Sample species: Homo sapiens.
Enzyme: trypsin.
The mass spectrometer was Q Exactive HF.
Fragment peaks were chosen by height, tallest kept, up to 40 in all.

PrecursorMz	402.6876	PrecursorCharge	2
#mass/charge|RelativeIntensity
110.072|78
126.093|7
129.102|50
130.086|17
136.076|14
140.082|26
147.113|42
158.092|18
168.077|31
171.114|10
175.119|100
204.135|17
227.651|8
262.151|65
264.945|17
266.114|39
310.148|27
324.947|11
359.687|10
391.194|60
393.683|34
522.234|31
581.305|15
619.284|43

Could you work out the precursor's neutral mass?
803.361 Da, found by subtracting 1.00728 from the m/z and multiplying the difference by 2.

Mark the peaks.
175.119 → y(1)
262.151 → y(2)
391.194 → y(3)
522.234 → y(4)
619.284 → y(5)
310.148 → y(5)(2+)
168.077 → b(2)-18
266.114 → b(3)-17
158.092 → a(2)
393.683 → precursor-18(2+)

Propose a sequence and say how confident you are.
* QGPMESR (confidence 99%)

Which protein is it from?
Oxysterol-binding protein-related protein 10 (OSBPL10, Q9BXB5), residues 693 to 699.

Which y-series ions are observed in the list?
y1, y2, y3, y4 and y5.